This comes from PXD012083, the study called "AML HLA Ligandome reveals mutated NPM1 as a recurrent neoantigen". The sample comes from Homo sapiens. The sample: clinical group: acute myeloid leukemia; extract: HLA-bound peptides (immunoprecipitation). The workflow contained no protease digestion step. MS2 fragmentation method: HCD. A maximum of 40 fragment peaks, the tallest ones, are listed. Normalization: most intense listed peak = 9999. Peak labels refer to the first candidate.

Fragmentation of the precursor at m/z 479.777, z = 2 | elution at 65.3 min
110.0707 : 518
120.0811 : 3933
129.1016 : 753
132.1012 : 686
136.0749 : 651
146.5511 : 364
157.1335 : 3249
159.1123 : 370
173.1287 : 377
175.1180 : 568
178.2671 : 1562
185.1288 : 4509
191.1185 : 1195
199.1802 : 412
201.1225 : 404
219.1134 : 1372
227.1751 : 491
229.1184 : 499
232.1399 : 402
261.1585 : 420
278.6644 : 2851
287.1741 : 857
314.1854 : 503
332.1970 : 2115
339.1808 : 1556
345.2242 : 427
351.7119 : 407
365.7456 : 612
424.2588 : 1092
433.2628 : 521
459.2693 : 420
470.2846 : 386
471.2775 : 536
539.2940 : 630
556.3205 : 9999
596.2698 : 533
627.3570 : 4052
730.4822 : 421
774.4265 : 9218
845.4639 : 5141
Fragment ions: 175.1180 [y1]; 232.1399 [y2]; 345.2242 [y3]; 459.2693 [y4]; 556.3205 [y5]; 278.6644 [y5(2+)]; 627.3570 [y6]; 314.1854 [y6(2+)]; 774.4265 [y7]; 845.4639 [y8]; 185.1288 [b2]; 332.1970 [b3]; 539.2940 [y5-17]; 157.1335 [a2]; 191.1185 [int. AF-28]; 219.1134 [int. AF]; 120.0811 [F immonium]
Best candidate: IAFAPNLGR
Probability: 0.99
Competing matches: none in contention
Molecular formula: C44H71N13O11
Calculated monoisotopic mass: 957.5396 Da
Cleavages seen: 8 of 8
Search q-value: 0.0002
Protein match: Nucleoporin SEH1 (SEH1L, Q96EE3)
Location: 225-233
Observed mass: 957.539 Da
Residues whose order the peaks leave open: none